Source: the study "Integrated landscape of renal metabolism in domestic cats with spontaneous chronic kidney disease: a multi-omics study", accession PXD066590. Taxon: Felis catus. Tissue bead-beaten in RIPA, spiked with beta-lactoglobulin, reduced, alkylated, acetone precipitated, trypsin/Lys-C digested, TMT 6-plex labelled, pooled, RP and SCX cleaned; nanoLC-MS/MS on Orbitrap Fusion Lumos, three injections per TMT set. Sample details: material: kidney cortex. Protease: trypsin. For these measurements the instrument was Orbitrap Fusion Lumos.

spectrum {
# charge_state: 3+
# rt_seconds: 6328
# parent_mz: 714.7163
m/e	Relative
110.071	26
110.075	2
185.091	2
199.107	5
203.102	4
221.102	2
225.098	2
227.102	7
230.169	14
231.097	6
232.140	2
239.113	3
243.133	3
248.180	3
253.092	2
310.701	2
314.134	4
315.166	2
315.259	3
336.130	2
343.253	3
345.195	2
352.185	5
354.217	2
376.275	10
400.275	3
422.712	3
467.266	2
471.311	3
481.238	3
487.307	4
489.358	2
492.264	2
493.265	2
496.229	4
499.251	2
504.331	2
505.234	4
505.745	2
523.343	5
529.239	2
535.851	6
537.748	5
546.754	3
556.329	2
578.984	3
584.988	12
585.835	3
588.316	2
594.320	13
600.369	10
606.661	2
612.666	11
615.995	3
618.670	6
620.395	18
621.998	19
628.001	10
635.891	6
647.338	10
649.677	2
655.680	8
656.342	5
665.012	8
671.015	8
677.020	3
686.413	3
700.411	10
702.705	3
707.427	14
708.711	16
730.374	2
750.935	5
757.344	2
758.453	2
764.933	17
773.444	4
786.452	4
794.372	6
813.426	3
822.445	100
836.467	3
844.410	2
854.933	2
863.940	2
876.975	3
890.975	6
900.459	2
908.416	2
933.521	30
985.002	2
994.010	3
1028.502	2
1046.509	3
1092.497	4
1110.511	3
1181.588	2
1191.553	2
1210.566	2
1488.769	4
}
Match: (+229.16)-IQELK(+229.16)EAEEN(+0.98)HTEL
Assignment confidence: 0.99
Mods: a TMT 6/10/11-plex tag on the N-terminus, a TMT 6/10/11-plex tag on K5 and deamidation on N10 | Chemical formula: C87[13C]8H154N20[15N]2O33 | Cleavages seen: 9 of 13 | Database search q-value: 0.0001 | Protein: Carboxylic ester hydrolase (CES2, A0ABI7W7D5) | Protein's organism: Felis catus | Measured neutral mass: 2141.127 Da | Order not fixed by the main ion series: E3-K5, T12-L14
Peak identities:
- 110.071: Imm-H
- 230.169: cleaved tag
- 243.133: y2-H2O
- 315.259: a1
- 343.253: b1
- 471.311: b2
- 481.238: y4-H2O
- 499.251: y4
- 535.851: b5++
- 600.369: b6++
- 635.891: b7++
- 700.411: b8++
- 708.711: prec-H2O+++
- 764.933: b9++
- 822.445: b10++
- 890.975: b11++